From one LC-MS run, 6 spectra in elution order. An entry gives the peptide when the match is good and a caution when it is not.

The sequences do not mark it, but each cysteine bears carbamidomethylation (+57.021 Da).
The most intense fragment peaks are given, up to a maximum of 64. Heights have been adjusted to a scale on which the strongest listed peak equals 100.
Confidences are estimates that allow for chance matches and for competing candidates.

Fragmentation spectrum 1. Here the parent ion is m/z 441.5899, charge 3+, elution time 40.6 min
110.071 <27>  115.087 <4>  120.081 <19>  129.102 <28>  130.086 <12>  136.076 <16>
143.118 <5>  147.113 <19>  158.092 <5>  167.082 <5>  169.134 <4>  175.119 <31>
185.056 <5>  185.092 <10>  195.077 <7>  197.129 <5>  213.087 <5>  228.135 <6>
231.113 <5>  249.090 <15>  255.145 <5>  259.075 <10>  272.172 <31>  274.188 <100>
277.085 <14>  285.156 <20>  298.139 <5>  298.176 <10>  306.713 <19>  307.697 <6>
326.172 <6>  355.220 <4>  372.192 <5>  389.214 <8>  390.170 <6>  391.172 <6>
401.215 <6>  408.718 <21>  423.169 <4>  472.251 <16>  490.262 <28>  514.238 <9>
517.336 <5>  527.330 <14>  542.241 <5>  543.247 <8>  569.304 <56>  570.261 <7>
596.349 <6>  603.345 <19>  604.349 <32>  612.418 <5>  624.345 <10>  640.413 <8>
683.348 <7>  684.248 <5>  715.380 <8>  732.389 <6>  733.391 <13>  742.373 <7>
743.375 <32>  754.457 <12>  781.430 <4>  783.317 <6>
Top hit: RKLEINPAEPR
Certainty: confident
Calculated monoisotopic mass: 1321.7466 Da | Intensity explained: 26% | Species: Dehalobacter restrictus
Marked peaks: 158.092: y1-NH3 | 175.119: y1 | 255.145: y2-NH3 | 272.172: y2 | 285.156: y5(2+) | 298.139: int(PAE) | 401.215: y3 | 472.251: y4 | 527.330: b4 | 569.304: y5 | 612.418: a5 | 640.413: b5 | 683.348: y6 | 754.457: b6
Likely co-fragmented peptide: M(ox)EITDVR (2+, m/z 440.22): 274.188: y2 | 277.085: b2 | 389.214: y3 | 390.170: b3 | 490.262: y4 | 603.345: y5 | 732.389: y6

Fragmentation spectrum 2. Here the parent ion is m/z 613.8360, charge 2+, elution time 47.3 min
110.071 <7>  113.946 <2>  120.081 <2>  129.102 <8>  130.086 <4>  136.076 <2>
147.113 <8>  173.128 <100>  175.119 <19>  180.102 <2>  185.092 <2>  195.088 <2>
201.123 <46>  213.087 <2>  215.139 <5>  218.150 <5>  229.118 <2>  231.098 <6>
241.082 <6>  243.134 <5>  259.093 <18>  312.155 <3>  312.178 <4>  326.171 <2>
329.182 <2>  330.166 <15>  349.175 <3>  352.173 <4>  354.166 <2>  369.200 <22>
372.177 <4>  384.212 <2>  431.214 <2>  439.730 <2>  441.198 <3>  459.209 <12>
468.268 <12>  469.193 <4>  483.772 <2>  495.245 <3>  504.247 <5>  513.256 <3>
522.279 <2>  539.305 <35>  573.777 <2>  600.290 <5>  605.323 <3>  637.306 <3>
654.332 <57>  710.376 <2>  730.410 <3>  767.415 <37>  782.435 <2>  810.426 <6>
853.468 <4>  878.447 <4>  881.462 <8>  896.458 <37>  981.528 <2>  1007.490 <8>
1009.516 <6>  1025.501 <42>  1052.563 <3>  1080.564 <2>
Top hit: unknown

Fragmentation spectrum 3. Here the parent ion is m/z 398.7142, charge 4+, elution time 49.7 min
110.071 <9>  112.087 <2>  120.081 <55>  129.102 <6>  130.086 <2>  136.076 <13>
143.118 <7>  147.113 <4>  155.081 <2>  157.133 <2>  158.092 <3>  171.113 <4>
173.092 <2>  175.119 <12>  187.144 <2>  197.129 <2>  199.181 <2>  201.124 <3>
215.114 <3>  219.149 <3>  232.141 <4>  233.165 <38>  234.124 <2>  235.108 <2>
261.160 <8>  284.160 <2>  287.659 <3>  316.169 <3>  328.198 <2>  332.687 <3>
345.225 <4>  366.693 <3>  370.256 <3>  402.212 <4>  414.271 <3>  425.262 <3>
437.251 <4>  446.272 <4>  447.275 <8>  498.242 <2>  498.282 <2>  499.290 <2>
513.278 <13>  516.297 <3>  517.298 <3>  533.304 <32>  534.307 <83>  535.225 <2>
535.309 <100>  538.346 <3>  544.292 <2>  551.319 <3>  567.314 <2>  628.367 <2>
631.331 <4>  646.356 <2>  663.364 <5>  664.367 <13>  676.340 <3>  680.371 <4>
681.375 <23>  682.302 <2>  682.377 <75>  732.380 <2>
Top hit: RLGADYLATGHYVR
Certainty: probable
Calculated monoisotopic mass: 1590.8267 Da | Intensity explained: 13% | Species: Dehalobacter restrictus
Marked peaks: 110.071: immonium H | 112.087: immonium R-NH3 | 136.076: immonium Y | 158.092: y1-NH3 | 175.119: y1 | 287.659: y4(2+) | 316.169: y5(2+) | 366.693: y6(2+) | 402.212: y7(2+) | 437.251: y3 | 513.278: b5 | 631.331: y5 | 676.340: b6 | 732.380: y6

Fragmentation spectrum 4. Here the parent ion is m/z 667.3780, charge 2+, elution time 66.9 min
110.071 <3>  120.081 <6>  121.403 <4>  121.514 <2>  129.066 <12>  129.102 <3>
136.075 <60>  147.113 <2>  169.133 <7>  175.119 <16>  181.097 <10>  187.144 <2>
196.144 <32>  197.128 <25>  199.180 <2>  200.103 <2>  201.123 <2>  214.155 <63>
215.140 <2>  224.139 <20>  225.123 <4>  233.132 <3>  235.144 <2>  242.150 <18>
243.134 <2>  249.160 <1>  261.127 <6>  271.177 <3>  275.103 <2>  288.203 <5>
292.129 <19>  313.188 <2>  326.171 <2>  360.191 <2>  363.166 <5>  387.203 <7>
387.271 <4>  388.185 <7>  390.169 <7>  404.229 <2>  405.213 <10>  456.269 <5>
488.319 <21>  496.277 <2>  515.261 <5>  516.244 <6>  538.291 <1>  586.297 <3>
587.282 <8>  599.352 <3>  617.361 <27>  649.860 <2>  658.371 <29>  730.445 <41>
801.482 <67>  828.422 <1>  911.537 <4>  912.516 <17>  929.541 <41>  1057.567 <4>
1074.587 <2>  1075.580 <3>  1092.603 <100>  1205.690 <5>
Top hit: QIYQALETVLR
Certainty: confident
Calculated monoisotopic mass: 1332.7402 Da | Intensity explained: 82% | Species: Dehalobacter restrictus
Marked peaks: 136.075: immonium Y | 175.119: y1 | 200.103: int(QA) | 201.123: int(TV) | 214.155: a2 | 215.140: int(LE-CO) | 224.139: b2-H2O | 225.123: b2-NH3 | 242.150: b2 | 243.134: int(LE) | 271.177: y2-NH3 | 288.203: y2 | 292.129: int(YQ) | 313.188: int(QAL) | 363.166: int(YQA) | 387.203: b3-H2O | 387.271: y3 | 388.185: b3-NH3 | 405.213: b3 | 456.269: y8-H2O(2+) | 488.319: y4 | 515.261: b4-H2O | 516.244: b4-NH3 | 538.291: y9-NH3(2+) | 586.297: b5-H2O | 587.282: b5-NH3 | 599.352: y5-H2O | 617.361: y5 | 658.371: prec-H2O(2+) | 730.445: y6 | 801.482: y7 | 828.422: b7-H2O | 911.537: y8-H2O | 912.516: y8-NH3 | 929.541: y8 | 1074.587: y9-H2O | 1075.580: y9-NH3 | 1092.603: y9 | 1205.690: y10

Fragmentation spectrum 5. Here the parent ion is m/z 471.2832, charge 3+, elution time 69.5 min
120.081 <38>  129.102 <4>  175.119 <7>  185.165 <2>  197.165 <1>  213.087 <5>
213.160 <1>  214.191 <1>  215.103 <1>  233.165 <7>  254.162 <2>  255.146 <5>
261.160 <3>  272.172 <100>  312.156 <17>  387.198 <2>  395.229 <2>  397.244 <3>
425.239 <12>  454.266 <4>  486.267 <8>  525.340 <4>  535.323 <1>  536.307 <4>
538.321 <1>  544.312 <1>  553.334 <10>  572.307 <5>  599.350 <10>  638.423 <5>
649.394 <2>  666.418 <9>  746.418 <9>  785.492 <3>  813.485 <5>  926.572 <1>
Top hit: KLPDVLFIVDPR
Certainty: confident
Calculated monoisotopic mass: 1410.8235 Da | Intensity explained: 96% | Species: Dehalobacter restrictus
Marked peaks: 120.081: immonium F | 175.119: y1 | 185.165: int(VL-CO) | 213.087: int(PD) | 213.160: int(VL) | 214.191: a2 | 215.103: int(DV) | 233.165: int(LF-CO) | 254.162: y2-H2O | 255.146: y2-NH3 | 261.160: int(LF) | 272.172: y2 | 312.156: int(PDV) | 387.198: y3 | 425.239: int(LPDV) | 454.266: b4 | 486.267: y4 | 525.340: a5 | 535.323: b5-H2O | 536.307: b5-NH3 | 553.334: b5 | 572.307: int(PDVLF) | 599.350: y5 | 638.423: a6 | 649.394: b6-NH3 | 666.418: b6 | 746.418: y6 | 785.492: a7 | 813.485: b7 | 926.572: b8

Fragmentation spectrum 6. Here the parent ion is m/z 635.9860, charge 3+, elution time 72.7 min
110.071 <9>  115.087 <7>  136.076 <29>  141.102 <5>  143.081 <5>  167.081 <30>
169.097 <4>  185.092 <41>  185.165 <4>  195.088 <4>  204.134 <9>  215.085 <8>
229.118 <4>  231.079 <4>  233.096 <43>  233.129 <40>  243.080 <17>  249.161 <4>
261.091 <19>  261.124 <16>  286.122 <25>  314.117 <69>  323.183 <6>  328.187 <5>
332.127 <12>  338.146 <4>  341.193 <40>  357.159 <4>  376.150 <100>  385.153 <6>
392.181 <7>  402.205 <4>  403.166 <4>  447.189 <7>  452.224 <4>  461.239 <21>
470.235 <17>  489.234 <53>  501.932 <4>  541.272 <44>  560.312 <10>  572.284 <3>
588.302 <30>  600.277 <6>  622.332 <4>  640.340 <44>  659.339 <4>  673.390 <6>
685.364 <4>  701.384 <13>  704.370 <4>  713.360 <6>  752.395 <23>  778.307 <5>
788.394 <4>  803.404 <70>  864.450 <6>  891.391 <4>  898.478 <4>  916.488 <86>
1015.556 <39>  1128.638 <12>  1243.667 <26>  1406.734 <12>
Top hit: EMAAPYDLVLYVAEHGK
Certainty: confident
Calculated monoisotopic mass: 1904.9342 Da | Intensity explained: 83% | Species: Dehalobacter restrictus
Marked peaks: 110.071: immonium H | 115.087: int(AA-CO) | 136.076: immonium Y | 141.102: int(AP-CO) | 143.081: int(AA) | 169.097: int(AP) | 195.088: int(HG) | 204.134: y2 | 229.118: int(DL) | 233.096: a2 | 233.129: int(PY-CO) | 243.080: b2-H2O | 261.091: b2 | 261.124: int(PY) | 314.117: b3-H2O | 323.183: y3-H2O | 328.187: int(DLV) | 332.127: b3 | 338.146: int(AEH) | 341.193: y3 | 376.150: int(PYD) | 385.153: b4-H2O | 392.181: int(YDL) | 402.205: y7(2+) | 403.166: b4 | 447.189: int(APYD) | 452.224: y4-H2O | 470.235: y4 | 489.234: int(PYDL) | 541.272: y5 | 588.302: int(PYDLV) | 622.332: y11(2+) | 640.340: y6 | 701.384: int(PYDLVL) | 752.395: y13(2+) | 778.307: b7 | 803.404: y7 | 891.391: b8 | 898.478: y8-H2O | 916.488: y8 | 1015.556: y9 | 1128.638: y10 | 1243.667: y11 | 1406.734: y12

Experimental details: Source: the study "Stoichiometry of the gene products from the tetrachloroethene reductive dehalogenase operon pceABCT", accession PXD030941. The sample under study is from Dehalobacter restrictus. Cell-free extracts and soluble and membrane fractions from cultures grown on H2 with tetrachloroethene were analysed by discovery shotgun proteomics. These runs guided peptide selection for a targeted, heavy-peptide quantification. The protease here was trypsin. Instrument = Orbitrap Exploris 480; fragmentation = HCD.